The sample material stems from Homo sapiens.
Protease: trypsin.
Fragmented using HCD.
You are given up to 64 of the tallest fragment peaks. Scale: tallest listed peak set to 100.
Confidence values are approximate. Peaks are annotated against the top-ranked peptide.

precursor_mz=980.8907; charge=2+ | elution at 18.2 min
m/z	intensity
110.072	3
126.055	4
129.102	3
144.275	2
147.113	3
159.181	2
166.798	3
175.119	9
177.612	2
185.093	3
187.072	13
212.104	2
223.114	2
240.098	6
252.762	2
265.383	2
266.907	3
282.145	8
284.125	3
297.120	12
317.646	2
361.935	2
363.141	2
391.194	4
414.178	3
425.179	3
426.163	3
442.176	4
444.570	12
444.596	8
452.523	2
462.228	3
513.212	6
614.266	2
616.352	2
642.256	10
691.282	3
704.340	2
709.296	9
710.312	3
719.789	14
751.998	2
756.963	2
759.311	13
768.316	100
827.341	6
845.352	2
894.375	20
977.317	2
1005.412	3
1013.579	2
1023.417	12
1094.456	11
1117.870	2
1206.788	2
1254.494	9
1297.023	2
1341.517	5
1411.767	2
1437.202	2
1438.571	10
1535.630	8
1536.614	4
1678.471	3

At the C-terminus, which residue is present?
Arginine (R).

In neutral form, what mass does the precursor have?
First m/z − 1.00728, then × 2: 1959.767 Da.

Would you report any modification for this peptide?
Yes. On the peptide: cyclisation to pyroglutamate on the N-terminus, carbamidomethylation on C8 and carbamidomethylation on C14.

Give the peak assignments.
175.119: y1 +R
391.194: y3 +SE
462.228: y4 +A
709.296: y6 +SC[Carbamidomethyl]
894.375: y8 +GQ
1023.417: y9 +E
1094.456: y10 +A
1254.494: y11 +C[Carbamidomethyl]
1341.517: y12 +S
1438.571: y13 +P
719.789: y13 2+
1535.630: y14 +P
768.316: y14 2+
240.098: b2 +[Gln->pyro-Glu]-QQ
297.120: b3 +G
426.163: b4 +E
691.282: y6-H2O
1005.412: y9-H2O
759.311: y14-H2O 2+
212.104: a2
185.093: internal PS
187.072: internal GE
282.145: internal PPS
284.125: internal GEP
442.176: internal PPSC[Carbamidomethyl]
513.212: internal PPSC[Carbamidomethyl]A
642.256: internal PPSC[Carbamidomethyl]AE

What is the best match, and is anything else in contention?
[Gln->pyro-Glu]-QQGEPPSC[Carbamidomethyl]AEGQSC[Carbamidomethyl]ASER [secure, 99%]

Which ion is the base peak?
You are looking at y14 2+ at m/z 768.316, which corresponds to the last 14 residues (PPSCAEGQSCASER), charge 2+.

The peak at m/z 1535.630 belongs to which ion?
Peak at m/z 1535.630, assigned y14: the last 14 residues (PPSCAEGQSCASER), charge 1+.

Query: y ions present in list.
y1, y3, y4, y6, y8, y9, y10, y11, y12, y13 and y14.

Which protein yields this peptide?
Thyroglobulin (TG, P01266), residues 351 to 368.